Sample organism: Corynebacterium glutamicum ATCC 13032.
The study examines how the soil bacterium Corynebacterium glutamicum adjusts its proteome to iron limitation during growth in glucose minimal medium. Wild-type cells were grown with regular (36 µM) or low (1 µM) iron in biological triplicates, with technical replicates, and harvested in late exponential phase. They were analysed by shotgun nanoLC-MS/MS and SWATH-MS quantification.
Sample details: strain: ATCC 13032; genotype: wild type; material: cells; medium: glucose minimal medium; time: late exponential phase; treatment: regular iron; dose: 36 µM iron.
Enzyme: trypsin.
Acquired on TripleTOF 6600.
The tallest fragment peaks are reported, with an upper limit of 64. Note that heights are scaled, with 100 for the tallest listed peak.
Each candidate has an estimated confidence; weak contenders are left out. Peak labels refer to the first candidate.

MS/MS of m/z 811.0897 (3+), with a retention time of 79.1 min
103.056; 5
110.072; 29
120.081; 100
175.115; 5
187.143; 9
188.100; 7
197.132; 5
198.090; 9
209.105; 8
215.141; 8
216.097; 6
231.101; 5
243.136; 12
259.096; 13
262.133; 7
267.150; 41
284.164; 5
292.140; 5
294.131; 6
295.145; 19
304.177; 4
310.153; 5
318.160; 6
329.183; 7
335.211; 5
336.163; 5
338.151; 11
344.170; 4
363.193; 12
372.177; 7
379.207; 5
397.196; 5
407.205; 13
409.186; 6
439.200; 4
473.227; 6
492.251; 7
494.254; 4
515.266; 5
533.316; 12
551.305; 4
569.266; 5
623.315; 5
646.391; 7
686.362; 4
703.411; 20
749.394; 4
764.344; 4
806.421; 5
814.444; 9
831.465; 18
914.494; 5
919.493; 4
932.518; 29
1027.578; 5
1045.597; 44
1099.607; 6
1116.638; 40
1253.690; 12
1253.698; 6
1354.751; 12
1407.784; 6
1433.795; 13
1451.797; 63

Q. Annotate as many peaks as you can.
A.
| m/z | ion |
|---|---|
| 646.391 | y6 |
| 703.411 | y7 |
| 831.465 | y8 |
| 932.518 | y9 |
| 1045.597 | y10 |
| 1116.638 | y11 |
| 1253.698 | y12 |
| 1354.751 | y13 |
| 1451.797 | y14 |
| 295.145 | b2 |
| 409.186 | b3 |
| 623.315 | b5 |
| 814.444 | y8-NH3 |
| 914.494 | y9-H2O |
| 1027.578 | y10-H2O |
| 1099.607 | y11-NH3 |
| 1433.795 | y14-H2O |
| 267.150 | a2 |
| 187.143 | TI-CO internal |
| 198.090 | NT-H2O internal |
| 209.105 | HA internal |
| 215.141 | TI internal |
| 216.097 | NT internal |
| 243.136 | IE internal |
| 292.140 | THA-H2O internal |
| 310.153 | THA internal |
| 329.183 | NTI internal |
| 372.177 | IEE internal |
| 407.205 | PTHA internal |
| 473.227 | TIEE internal |
| 110.072 | immonium H |
| 120.081 | immonium F |

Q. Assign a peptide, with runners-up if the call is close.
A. FFNTIEEVPTHALTQGLGTLSR (very strong)

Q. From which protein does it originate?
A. Glucosamine-6-phosphate deaminase (nagB, Q8NMD4), residues 165 to 186.

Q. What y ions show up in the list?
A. y6, y7, y8, y9, y10, y11, y12, y13 and y14.